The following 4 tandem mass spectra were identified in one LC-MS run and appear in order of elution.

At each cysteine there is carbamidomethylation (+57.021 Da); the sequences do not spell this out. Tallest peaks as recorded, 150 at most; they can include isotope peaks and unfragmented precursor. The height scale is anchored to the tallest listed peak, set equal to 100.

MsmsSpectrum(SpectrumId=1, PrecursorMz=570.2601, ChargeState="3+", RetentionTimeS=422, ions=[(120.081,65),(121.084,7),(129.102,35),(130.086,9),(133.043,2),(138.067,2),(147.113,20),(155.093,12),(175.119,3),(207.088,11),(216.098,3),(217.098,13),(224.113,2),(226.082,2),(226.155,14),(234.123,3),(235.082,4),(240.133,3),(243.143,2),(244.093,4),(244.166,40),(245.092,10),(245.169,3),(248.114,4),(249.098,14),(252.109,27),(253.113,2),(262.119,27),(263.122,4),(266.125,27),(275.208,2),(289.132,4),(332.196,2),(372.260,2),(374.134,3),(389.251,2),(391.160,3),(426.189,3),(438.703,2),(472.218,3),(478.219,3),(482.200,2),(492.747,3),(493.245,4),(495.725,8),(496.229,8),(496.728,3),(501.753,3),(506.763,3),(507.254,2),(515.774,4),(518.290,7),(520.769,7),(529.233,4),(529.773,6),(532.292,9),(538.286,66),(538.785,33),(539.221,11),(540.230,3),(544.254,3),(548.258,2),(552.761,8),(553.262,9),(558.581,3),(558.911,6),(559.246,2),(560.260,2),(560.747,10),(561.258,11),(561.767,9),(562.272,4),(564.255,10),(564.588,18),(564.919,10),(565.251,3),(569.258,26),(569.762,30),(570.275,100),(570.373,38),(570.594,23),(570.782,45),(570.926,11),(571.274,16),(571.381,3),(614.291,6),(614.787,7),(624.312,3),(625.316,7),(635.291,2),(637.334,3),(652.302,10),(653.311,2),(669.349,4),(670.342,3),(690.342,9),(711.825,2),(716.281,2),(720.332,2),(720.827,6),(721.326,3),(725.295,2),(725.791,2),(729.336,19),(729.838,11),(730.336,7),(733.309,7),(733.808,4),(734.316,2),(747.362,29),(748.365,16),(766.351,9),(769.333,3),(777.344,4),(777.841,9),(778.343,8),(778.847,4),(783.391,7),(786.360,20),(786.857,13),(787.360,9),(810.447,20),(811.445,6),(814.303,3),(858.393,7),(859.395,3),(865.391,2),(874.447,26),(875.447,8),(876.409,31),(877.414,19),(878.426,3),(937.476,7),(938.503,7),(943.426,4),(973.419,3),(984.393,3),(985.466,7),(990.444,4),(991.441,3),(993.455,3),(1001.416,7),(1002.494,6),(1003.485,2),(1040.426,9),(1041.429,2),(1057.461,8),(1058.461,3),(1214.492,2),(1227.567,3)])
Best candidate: HNTEGINCNHCKPK - 99%
Modifications: only the fixed ones
Share of listed intensity explained: 30%
Order not shown by the fragments: T3-E4
Fragment annotation: 129.10: y1-H2O, 130.09: y1-NH3, 133.04: imm. C(cam), 147.11: y1, 224.11: a2, 226.16: y2-H2O, 235.08: b2-NH3, 244.17: y2, 245.17: y2 13C, 252.11: b2, 253.11: b2 13C, 372.26: y3, 426.19: internal HCK, 472.22: y7++, 482.20: b4, 529.23: y8++, 532.29: y4, 539.22: b5, 540.23: b5 13C, 564.26: prec-H2O+++, 564.59: prec-NH3+++, 564.92: prec-NH3+++ 13C, 565.25: prec-NH3+++ 13C2, 614.29: y10++, 614.79: y10++ 13C, 624.31: a6, 652.30: b6, 653.31: b6 13C, 669.35: y5, 720.33: y12-H2O++, 720.83: y12-NH3++, 721.33: y12-NH3++ 13C, 729.34: y12++, 729.84: y12++ 13C, 730.34: y12++ 13C2, 733.31: b12++, 733.81: b12++ 13C, 734.32: b12++ 13C2, 766.35: b7, 777.34: y13-H2O++, 777.84: y13-NH3++, 778.34: y13-NH3++ 13C, 778.85: y13-NH3++ 13C2, 783.39: y6, 786.36: y13++, 786.86: y13++ 13C, 787.36: y13++ 13C2, 943.43: y7, 1040.43: b9, 1041.43: b9 13C, 1057.46: y8, 1058.46: y8 13C, 1227.57: y10
Probably mixed in: FNEGGDENKK (2+, m/z 569.26): 262.12: b2, 275.21: y2, 389.25: y3, 391.16: b3, 518.29: y4, 690.34: y6, 747.36: y7, 876.41: y8, 990.44: y9

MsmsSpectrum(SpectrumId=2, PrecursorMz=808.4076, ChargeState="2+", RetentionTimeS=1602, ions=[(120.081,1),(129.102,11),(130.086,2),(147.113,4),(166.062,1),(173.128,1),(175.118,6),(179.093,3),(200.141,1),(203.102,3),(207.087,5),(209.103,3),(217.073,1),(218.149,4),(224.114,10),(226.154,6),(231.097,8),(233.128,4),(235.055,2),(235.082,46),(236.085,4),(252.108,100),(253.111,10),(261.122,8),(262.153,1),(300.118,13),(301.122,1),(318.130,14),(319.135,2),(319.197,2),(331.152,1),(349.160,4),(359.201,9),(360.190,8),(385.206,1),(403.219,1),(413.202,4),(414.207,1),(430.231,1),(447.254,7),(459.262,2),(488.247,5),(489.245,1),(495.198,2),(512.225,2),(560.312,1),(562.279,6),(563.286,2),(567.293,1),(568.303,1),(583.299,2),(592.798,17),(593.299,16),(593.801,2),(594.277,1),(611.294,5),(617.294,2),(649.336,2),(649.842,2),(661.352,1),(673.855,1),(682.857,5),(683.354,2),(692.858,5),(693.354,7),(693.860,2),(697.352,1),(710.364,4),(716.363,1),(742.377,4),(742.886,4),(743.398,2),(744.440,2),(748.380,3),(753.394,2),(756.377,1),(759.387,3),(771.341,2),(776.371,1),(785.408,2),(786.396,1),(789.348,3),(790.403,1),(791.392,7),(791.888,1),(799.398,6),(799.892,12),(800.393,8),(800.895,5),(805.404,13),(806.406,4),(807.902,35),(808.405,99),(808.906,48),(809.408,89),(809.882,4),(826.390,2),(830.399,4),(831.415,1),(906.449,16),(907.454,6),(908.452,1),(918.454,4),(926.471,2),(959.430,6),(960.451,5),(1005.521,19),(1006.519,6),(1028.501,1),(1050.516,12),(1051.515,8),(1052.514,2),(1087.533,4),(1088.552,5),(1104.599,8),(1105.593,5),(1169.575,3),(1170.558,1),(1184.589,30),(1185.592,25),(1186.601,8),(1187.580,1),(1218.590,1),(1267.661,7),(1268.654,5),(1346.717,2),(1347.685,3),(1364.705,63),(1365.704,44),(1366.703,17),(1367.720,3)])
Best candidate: NHPYVVTGSVDQTAK - 99%
Modifications: none
Share of listed intensity explained: 68%
Order not shown by the fragments: N1-H2
Fragment annotation: 129.10: y1-H2O, 130.09: y1-NH3, 147.11: y1, 200.14: y2-H2O, 218.15: y2, 224.11: a2, 233.13: internal PY-CO, 235.08: b2-NH3, 236.09: b2-NH3 13C, 252.11: b2, 253.11: b2 13C, 261.12: internal PY, 319.20: y3, 331.15: b3-H2O, 349.16: b3, 360.19: internal PYV, 430.23: y4-NH3, 447.25: y4, 459.26: internal PYVV, 495.20: b4-NH3, 512.23: b4, 562.28: y5, 563.29: y5 13C, 583.30: a5, 611.29: b5, 661.35: y6, 673.86: y13-H2O++, 682.86: y13++, 683.35: y13++ 13C, 710.36: b6, 742.38: y14-H2O++, 748.38: y7, 799.40: prec-H2O++, 799.89: prec-NH3++, 800.39: prec-NH3++ 13C, 800.90: prec-NH3++ 13C2, 805.40: y8, 806.41: y8 13C, 808.41: prec++, 808.91: prec++ 13C, 809.41: prec++ 13C2, 906.45: y9, 907.45: y9 13C, 908.45: y9 13C2, 1005.52: y10, 1006.52: y10 13C, 1104.60: y11, 1105.59: y11 13C, 1267.66: y12, 1268.65: y12 13C, 1347.69: y13-NH3, 1364.71: y13, 1365.70: y13 13C, 1366.70: y13 13C2
Probably mixed in: TESLPKENVEEPSR (2+, m/z 807.90): 175.12: y1, 231.10: b2, 262.15: y2, 318.13: b3, 359.20: y3, 488.25: y4, 785.41: b7, 830.40: y7, 1087.53: y9, 1184.59: y10

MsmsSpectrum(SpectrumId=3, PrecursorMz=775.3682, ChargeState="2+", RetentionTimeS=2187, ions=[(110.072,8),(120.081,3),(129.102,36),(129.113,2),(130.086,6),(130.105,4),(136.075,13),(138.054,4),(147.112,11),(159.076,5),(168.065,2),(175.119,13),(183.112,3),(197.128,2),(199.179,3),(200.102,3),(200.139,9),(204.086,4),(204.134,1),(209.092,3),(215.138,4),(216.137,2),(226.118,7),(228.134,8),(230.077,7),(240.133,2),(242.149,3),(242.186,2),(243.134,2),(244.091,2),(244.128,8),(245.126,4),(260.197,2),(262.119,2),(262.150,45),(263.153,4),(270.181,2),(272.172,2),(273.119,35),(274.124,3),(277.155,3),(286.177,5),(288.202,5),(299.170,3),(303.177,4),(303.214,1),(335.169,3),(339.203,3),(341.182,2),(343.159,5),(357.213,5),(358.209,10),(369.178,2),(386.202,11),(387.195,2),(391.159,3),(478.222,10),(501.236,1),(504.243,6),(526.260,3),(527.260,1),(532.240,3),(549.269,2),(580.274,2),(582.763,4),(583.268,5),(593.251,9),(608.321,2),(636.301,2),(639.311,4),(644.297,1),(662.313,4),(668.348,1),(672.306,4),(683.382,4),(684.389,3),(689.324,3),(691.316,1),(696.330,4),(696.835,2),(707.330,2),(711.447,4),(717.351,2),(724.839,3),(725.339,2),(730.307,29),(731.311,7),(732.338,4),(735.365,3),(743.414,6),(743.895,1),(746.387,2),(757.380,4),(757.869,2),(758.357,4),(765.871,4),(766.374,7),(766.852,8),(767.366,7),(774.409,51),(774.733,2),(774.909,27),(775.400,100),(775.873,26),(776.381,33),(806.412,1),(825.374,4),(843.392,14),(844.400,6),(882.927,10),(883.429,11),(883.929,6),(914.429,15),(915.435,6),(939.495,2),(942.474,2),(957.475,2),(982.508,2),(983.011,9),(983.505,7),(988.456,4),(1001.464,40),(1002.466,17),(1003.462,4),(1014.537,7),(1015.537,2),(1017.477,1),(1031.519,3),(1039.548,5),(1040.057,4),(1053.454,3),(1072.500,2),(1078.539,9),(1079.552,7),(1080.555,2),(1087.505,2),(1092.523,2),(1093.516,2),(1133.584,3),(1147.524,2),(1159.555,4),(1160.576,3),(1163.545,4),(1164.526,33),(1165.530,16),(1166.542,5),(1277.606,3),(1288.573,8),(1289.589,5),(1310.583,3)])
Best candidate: TGNLYSAIHDTDSR - 99%
Modifications: none
Share of listed intensity explained: 42%
Order not shown by the fragments: T11-D12
Fragment annotation: 110.07: imm. H, 129.11: imm. R, 136.08: imm. Y, 159.08: b2, 175.12: y1, 200.14: internal NL-CO, 228.13: internal NL, 245.13: a3, 262.15: y2, 263.15: y2 13C, 273.12: b3, 274.12: b3 13C, 277.16: internal LY, 358.21: a4, 369.18: b4-NH3, 386.20: b4, 478.22: y4, 501.24: y9++, 532.24: b5-NH3, 549.27: b5, 582.76: y10++, 583.27: y10++ 13C, 593.25: y5, 636.30: b6, 639.31: y11++, 689.32: b7-H2O, 696.33: y12++, 696.84: y12++ 13C, 707.33: b7, 724.84: y13++, 725.34: y13++ 13C, 730.31: y6, 731.31: y6 13C, 766.85: prec-NH3++, 825.37: y7-H2O, 843.39: y7, 844.40: y7 13C, 914.43: y8, 915.44: y8 13C, 957.48: b9, 1001.46: y9, 1002.47: y9 13C, 1003.46: y9 13C2, 1072.50: b10, 1164.53: y10, 1165.53: y10 13C, 1166.54: y10 13C2, 1277.61: y11, 1288.57: b12

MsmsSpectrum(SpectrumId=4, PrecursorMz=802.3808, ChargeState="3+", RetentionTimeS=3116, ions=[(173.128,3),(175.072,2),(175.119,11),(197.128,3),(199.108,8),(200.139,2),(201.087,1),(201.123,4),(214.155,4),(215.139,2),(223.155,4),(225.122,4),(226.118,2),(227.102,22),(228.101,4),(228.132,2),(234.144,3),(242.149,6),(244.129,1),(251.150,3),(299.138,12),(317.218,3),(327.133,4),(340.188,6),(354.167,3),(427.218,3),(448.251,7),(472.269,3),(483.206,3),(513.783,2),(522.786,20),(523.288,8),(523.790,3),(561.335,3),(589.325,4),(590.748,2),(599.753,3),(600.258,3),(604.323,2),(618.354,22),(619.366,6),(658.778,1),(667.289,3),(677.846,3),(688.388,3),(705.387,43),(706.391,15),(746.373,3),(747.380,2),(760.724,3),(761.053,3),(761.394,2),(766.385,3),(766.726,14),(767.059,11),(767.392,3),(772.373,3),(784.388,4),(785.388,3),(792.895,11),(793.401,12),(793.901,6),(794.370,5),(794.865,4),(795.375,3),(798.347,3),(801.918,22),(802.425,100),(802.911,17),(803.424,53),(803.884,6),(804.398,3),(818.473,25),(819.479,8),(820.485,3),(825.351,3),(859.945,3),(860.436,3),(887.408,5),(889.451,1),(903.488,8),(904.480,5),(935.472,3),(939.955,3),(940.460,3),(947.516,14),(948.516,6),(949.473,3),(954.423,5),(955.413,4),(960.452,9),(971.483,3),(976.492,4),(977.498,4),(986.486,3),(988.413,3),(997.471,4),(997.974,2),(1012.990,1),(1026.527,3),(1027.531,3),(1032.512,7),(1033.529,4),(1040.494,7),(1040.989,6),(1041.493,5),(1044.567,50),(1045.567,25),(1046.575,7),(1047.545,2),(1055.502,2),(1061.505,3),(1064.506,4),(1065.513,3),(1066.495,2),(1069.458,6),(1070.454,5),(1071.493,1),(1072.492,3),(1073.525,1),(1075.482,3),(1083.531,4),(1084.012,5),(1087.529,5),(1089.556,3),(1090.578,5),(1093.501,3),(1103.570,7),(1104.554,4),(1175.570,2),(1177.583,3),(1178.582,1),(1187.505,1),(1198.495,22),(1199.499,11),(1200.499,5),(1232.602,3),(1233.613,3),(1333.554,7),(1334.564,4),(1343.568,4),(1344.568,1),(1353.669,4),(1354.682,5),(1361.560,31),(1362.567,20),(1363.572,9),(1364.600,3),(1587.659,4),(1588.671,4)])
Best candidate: SSAQTGEHGVDEYPEISGITTAR - 99%
Modifications: none
Share of listed intensity explained: 44%
Order not shown by the fragments: A3-H8, G9-V10, T20-A22
Fragment annotation: 173.13: internal IS-CO, 175.07: b2, 175.12: y1, 197.13: internal IT-H2O, 199.11: internal PE-CO, 201.12: internal IS, 215.14: internal IT, 227.10: internal PE, 228.10: b3-H2O, 340.19: internal PEI, 427.22: internal PEIS, 448.25: y4, 513.78: y10-H2O++, 522.79: y10++, 523.29: y10++ 13C, 523.79: y10++ 13C2, 561.34: y5, 590.75: b12-H2O++, 599.75: b12++, 600.26: b12++ 13C, 604.32: y11++, 618.35: y6, 705.39: y7, 706.39: y7 13C, 798.35: b8, 804.40: y15++, 818.47: y8, 819.48: y8 13C, 820.49: y8 13C2, 947.52: y9, 948.52: y9 13C, 954.42: b10, 1044.57: y10, 1045.57: y10 13C, 1046.58: y10 13C2, 1069.46: b11, 1070.45: b11 13C, 1071.49: b21-H2O++, 1198.50: b12, 1199.50: b12 13C, 1200.50: b12 13C2, 1361.56: b13, 1362.57: b13 13C, 1363.57: b13 13C2, 1587.66: b15, 1588.67: b15 13C

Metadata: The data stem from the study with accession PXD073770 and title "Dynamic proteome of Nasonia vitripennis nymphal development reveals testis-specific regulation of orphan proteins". Species sampled: Nasonia vitripennis. Proteolysis: trypsin. Tandem mass spectra were obtained on Q Exactive HF.